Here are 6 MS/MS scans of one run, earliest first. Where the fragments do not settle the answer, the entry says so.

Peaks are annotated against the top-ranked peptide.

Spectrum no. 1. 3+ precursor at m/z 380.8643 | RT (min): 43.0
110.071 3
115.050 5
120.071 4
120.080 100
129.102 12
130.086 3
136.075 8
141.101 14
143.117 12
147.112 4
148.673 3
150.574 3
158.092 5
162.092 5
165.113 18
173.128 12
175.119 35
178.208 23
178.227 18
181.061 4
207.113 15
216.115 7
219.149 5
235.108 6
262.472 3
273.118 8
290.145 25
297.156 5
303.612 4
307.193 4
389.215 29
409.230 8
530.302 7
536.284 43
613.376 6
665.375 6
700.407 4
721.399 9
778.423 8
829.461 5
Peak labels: 175.119: y1 +R, 290.145: y2 +D, 389.215: y3 +V, 536.284: y4 +F, 778.423: y5 +K[GG], 235.108: b2 +FS, 158.092: y1-NH3, 273.118: y2-NH3, 207.113: a2, 120.080: Imm-F
Possible peptides:
1. FSQK[GG]FVDR - 99%
Matched intensity: 55%; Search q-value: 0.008; Protein: Double-strand break repair protein MRE11 (MRE11, P49959); Species: Homo sapiens

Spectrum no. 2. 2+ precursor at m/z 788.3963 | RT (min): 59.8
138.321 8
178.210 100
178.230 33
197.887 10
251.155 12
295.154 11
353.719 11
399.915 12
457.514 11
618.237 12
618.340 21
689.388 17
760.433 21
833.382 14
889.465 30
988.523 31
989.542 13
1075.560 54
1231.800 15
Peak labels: 618.340: y6, 689.388: y7 +A, 760.433: y8 +A, 889.465: y9 +E, 988.523: y10 +V, 1075.560: y11 +S
Possible peptides:
1. [Acetyl]-SEK[GG]SVEAAAELSAK - 90%
Matched intensity: 40%; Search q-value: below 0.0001; Protein: Parathymosin (PTMS, P20962); Species: Homo sapiens

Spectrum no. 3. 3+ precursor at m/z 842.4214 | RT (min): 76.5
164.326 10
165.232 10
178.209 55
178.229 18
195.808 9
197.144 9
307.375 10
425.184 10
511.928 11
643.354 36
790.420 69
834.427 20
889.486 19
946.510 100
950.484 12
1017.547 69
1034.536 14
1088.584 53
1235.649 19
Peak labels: 643.354: y6, 790.420: y7 +F, 889.486: y8 +V, 946.510: y9 +G, 1017.547: y10 +A, 1088.584: y11 +A, 1235.649: y12 +F
Possible peptides:
1. TGASFQK[GG]AQQEFAAGVFSNPAVR - 90%
Matched intensity: 66%; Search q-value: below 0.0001; Protein: Secretory carrier-associated membrane protein 3 (SCAMP3, O14828); Species: Homo sapiens

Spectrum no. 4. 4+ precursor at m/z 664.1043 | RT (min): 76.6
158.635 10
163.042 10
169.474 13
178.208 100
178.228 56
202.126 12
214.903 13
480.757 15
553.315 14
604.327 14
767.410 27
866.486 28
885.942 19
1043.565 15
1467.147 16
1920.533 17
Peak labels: 767.410: y6, 866.486: y7 +V, 553.315: b10^2+, 885.942: b14-NH3^2+
Possible peptides:
1. KPPKPQLMANYYNK[GG]VSTVFWK - 45%
2. K[GG]PPKPQLMANYYNKVSTVFWK - 10%
3. KPPK[GG]PQLMANYYNKVSTVFWK - 5%

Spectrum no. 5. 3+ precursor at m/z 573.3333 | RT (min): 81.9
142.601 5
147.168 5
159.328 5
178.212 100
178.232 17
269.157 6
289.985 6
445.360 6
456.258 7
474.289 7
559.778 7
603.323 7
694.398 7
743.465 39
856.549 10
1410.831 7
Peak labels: 474.289: y4, 743.465: y7 +GLV, 856.549: y8 +L, 456.258: b4, 603.323: b5 +F
Possible peptides:
1. GGK[GG]VFSATLGLVDIVK - 90%
Matched intensity: 29%; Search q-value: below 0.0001; Protein: Poly [ADP-ribose] polymerase 1 (PARP1, P09874); Species: Homo sapiens

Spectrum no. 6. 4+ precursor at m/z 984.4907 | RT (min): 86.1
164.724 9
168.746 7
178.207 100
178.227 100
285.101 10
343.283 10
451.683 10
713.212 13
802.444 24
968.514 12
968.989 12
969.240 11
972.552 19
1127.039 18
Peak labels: 802.444: y7, 972.552: y9 +AV, 1127.039: b19^2+
Possible peptides:
1. [Gln->pyro-Glu]-QM[Oxidation]LQGK[GG]PLADTMRPDTLQDYFGQSKAVGQDTLLR - 25%
2. [Gln->pyro-Glu]-QMLQGK[GG]PLADTM[Oxidation]RPDTLQDYFGQSKAVGQDTLLR - 25%
3. [Gln->pyro-Glu]-QM[Oxidation]LQGKPLADTMRPDTLQDYFGQSK[GG]AVGQDTLLR - 10%

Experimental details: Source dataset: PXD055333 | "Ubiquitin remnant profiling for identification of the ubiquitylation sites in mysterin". Species: Homo sapiens. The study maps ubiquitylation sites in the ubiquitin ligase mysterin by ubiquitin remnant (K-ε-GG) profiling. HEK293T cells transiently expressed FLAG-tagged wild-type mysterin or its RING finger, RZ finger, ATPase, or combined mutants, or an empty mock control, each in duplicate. The sample: strain: HEK293T; material: cells; genotype: mysterin RING finger and ATPase mutant (H4014N/K2426A/K2775A) overexpression; extract: K-ε-GG ubiquitin remnant peptide enrichment. Cleavage enzyme: trypsin. Fragment spectra were generated by HCD and measured on Orbitrap Fusion Lumos.